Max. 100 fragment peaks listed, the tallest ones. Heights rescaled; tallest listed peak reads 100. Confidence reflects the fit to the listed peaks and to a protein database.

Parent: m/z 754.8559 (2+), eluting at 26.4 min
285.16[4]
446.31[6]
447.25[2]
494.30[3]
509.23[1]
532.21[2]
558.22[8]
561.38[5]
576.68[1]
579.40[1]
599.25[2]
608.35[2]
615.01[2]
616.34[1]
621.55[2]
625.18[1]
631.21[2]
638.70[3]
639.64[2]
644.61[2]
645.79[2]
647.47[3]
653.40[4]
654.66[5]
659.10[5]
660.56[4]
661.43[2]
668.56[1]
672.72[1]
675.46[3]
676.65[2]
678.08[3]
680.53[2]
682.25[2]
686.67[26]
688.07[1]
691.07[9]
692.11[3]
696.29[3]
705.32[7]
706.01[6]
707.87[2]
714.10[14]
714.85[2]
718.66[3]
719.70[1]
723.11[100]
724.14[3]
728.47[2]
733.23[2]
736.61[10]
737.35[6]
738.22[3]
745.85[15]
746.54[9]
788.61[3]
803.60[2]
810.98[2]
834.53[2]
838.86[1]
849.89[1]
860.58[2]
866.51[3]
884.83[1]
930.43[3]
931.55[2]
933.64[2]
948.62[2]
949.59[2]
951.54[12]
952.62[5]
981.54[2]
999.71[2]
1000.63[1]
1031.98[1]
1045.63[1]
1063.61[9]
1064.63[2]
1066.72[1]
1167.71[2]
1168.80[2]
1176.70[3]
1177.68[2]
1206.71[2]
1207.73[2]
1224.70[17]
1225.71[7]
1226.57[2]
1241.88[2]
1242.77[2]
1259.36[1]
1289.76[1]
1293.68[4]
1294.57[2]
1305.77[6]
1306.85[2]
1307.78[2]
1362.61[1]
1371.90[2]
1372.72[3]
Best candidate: HM[Oxidation]GTDYKVDIEGK (confident, 99%)
Calculated monoisotopic mass: 1507.6977 Da
Explained intensity: 33%
Source protein: Chaperone protein DnaK (dnaK, A6QHC3)
Protein positions: 70-82
Species: Staphylococcus aureus
Precursor neutral mass: 1507.697 Da
Stretches of unproven order: T4-D5, G12-K13
Annotated peaks: 285.16 = b2; 446.31 = y4; 447.25 = y4 isotope; 558.22 = b5; 561.38 = y5; 660.56 = y6; 661.43 = y6 isotope; 686.67 = y12^2; 745.85 = precursor-H2O^2; 788.61 = y7; 930.43 = b8-H2O; 933.64 = y8-H2O; 951.54 = y8; 952.62 = y8 isotope; 1063.61 = b9; 1064.63 = b9 isotope; 1167.71 = y10; 1168.80 = y10 isotope; 1176.70 = b10; 1177.68 = b10 isotope; 1207.73 = y11-NH3; 1224.70 = y11; 1225.71 = y11 isotope; 1305.77 = b11; 1306.85 = b11 isotope

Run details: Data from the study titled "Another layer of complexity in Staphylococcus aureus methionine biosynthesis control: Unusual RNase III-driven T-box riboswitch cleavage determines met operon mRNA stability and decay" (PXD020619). The sample was taken from Staphylococcus aureus subsp. aureus str. Newman. The sample: strain: Newman; material: cells; medium: chemically defined medium without methionine; treatment: methionine addition after methionine deprivation; dose: 10 mM methionine; time: 60 min after methionine addition; method: Orbitrap Elite, label-free. Proteolysis was carried out with trypsin. Which fragmentation method? CID. MS2 resolution: low (0.5 m/z tolerance).